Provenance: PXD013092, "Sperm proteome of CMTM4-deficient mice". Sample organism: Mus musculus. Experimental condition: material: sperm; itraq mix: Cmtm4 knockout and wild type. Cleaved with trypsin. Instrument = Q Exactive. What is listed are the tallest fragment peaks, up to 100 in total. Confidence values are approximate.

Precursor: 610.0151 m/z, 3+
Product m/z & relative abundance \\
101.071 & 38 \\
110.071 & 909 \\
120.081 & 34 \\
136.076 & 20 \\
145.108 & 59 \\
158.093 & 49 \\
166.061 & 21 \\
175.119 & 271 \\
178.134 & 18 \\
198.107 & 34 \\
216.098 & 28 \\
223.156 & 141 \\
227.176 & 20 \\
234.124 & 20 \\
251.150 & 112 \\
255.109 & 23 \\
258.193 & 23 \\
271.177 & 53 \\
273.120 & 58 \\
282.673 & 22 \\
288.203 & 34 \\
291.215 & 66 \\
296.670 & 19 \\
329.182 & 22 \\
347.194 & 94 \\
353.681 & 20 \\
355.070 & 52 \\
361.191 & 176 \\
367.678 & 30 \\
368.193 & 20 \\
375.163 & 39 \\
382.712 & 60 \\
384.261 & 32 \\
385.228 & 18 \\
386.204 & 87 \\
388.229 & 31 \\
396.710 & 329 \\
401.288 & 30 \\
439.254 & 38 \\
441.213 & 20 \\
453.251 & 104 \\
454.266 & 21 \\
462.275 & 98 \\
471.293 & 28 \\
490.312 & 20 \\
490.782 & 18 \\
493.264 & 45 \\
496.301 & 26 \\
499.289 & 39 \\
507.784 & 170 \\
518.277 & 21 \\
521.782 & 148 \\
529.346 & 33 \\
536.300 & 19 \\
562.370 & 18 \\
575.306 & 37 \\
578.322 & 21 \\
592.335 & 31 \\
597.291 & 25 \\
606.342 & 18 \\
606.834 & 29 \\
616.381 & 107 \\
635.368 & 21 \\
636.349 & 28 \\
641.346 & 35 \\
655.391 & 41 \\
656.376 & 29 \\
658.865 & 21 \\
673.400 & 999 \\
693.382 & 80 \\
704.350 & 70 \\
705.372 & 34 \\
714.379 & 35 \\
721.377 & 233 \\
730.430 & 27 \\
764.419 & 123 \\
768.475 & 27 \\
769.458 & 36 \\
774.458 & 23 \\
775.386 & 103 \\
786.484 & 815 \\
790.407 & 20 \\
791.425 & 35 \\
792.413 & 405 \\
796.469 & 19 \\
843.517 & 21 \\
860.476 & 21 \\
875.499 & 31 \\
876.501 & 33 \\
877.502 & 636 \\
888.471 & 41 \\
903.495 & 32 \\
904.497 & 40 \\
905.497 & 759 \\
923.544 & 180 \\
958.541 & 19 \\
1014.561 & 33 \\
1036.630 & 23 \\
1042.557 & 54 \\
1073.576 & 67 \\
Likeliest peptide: (+144.10)-RYQEALHLGSQLLR 0.99
Modifications: an iTRAQ 4-plex tag on the N-terminus
Calculated mass: 1827.0237 Da
Error: -0.1 ppm
Share of listed intensity explained: 83%
Bonds covered: 12 of 13
From protein: 26S proteasome non-ATPase regulatory subunit 11 (Psmd11, Q8BG32)
Protein positions: 142-155
Organism: Mus musculus
Neutral mass: 1827.023 Da
Labelled peaks:
* 101.071 = Imm-Q
* 110.071 = Imm-H
* 136.076 = Imm-Y
* 145.108 = cleaved tag
* 158.093 = y1-NH3+
* 175.119 = y1+
* 216.098 = internal-SQ
* 223.156 = internal-LH-CO
* 227.176 = internal-LL
* 251.150 = internal-LH
* 255.109 = internal-GSQ-H2O
* 271.177 = y2-NH3+
* 273.120 = internal-GSQ
* 288.203 = y2+
* 296.670 = b3++
* 329.182 = internal-SQL
* 361.191 = b4++
* 384.261 = y3-NH3+
* 385.228 = y7-NH3++
* 386.204 = internal-LGSQ
* 396.710 = b5++
* 401.288 = y3+
* 453.251 = b6++
* 462.275 = y8++
* 521.782 = b7++
* 529.346 = y4+
* 575.306 = b3-NH3+
* 578.322 = b8++
* 592.335 = b3+
* 606.834 = b9++
* 616.381 = y5+
* 641.346 = b10-H2O++
* 655.391 = y6-H2O+
* 656.376 = y6-NH3+
* 673.400 = y6+
* 693.382 = a4+
* 704.350 = b4-NH3+
* 705.372 = b11-H2O++
* 714.379 = b11++
* 721.377 = b4+
* 764.419 = y13++
* 768.475 = y7-H2O+
* 769.458 = y7-NH3+
* 775.386 = b5-NH3+
* 786.484 = y7+
* 792.413 = b5+
* 877.502 = a6+
* 888.471 = b6-NH3+
* 905.497 = b6+
* 923.544 = y8+
* 1014.561 = a7+
* 1036.630 = y9+
* 1042.557 = b7+